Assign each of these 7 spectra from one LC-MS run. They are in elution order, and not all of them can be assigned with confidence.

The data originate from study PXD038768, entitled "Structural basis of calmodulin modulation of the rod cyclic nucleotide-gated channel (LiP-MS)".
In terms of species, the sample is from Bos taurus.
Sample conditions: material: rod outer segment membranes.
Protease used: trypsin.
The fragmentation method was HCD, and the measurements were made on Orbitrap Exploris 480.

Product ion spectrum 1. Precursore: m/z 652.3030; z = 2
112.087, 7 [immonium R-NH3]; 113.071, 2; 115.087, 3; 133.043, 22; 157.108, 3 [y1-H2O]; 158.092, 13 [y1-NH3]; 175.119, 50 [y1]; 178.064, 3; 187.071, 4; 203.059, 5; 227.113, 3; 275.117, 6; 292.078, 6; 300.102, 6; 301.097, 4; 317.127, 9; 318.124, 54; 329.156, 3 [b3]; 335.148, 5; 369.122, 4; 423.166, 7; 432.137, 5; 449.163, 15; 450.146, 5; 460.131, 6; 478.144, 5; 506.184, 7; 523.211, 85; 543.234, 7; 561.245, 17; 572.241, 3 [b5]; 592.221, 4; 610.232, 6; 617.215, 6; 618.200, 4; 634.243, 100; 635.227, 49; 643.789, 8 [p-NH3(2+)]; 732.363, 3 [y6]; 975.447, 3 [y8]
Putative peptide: RGDQDTQAQER, 0.40

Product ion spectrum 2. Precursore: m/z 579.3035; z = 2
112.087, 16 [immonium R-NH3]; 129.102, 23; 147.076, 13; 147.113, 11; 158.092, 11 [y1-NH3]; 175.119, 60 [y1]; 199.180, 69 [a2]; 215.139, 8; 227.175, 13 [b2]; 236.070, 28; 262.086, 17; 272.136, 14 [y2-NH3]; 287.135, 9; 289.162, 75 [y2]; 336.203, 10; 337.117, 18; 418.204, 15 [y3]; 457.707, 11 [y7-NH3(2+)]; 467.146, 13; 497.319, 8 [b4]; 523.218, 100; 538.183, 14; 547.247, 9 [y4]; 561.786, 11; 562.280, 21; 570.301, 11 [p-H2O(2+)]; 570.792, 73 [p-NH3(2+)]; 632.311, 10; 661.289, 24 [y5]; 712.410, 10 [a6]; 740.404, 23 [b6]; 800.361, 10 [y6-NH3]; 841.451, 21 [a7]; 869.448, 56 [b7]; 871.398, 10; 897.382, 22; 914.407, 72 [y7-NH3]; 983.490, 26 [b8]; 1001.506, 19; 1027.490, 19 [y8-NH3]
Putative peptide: LINRNEENR, 0.99

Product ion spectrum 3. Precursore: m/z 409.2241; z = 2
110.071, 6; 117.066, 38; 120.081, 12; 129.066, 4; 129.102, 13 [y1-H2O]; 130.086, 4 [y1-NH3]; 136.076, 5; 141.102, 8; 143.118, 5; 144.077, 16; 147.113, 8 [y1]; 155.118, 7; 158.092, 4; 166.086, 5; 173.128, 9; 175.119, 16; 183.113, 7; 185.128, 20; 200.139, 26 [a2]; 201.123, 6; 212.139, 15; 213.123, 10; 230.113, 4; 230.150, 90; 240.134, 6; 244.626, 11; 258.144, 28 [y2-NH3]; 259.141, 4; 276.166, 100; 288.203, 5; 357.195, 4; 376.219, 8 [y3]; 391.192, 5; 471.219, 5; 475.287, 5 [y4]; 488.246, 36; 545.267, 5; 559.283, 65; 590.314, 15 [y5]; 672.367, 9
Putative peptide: NIDVTQK, 0.85

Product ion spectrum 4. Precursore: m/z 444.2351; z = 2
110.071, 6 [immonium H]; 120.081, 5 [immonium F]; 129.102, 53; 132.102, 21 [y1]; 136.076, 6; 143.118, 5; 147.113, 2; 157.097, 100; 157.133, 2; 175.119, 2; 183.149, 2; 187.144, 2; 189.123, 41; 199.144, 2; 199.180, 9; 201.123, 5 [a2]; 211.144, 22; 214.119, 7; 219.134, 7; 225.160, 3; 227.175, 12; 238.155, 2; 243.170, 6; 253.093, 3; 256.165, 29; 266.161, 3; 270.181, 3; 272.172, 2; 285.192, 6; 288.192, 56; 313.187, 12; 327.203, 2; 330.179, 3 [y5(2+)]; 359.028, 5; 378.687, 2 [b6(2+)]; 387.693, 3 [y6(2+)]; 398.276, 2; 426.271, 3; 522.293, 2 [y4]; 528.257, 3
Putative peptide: LDHKFDL, 0.75

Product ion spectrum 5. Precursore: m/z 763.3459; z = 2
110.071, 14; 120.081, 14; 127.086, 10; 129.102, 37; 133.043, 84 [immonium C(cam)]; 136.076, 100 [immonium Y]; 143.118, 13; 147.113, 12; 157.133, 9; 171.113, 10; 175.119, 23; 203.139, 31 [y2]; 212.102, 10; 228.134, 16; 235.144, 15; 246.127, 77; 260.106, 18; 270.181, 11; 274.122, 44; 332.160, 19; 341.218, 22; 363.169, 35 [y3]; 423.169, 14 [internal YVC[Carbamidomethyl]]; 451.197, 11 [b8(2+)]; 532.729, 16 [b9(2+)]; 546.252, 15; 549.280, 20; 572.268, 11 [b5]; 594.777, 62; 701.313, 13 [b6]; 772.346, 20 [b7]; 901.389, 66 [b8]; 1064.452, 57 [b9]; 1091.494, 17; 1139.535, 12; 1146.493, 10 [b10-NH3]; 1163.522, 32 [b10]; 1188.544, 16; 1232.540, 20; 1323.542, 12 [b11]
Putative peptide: VDKNDEAEYVC[Carbamidomethyl]IA, 0.99

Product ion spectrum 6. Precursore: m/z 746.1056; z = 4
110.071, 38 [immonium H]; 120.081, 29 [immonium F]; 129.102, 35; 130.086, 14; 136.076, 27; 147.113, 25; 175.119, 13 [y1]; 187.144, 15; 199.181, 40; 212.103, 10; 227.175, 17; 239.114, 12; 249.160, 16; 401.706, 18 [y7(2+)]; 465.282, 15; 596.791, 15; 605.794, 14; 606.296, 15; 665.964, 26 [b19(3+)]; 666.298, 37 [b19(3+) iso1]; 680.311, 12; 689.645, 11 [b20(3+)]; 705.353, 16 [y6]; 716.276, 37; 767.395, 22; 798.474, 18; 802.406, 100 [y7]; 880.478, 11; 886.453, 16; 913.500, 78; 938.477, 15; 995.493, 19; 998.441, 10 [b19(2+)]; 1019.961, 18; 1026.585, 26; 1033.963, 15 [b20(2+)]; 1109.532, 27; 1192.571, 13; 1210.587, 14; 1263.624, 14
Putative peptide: GPHLVQSDGSVPFWAHAGNAIPSSDQIR + a calcium ion in place of two protons (+37.947 Da) (site open), 0.40

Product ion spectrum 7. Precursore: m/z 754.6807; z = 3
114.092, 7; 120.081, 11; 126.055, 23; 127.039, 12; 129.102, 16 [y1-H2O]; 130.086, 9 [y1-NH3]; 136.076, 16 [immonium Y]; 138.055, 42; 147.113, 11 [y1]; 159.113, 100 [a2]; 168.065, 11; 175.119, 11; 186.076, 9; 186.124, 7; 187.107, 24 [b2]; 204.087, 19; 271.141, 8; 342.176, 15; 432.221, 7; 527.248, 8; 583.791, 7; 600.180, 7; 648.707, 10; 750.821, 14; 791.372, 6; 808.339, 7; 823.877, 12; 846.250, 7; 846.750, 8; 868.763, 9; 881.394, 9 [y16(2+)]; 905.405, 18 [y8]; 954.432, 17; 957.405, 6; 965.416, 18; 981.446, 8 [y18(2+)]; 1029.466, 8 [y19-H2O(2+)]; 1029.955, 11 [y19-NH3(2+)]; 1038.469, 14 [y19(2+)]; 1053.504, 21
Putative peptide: SVNSLDGLASVLYPGC[Carbamidomethyl]DTLDK plus a calcium ion in place of two protons (+37.947 Da), site not determined, 0.40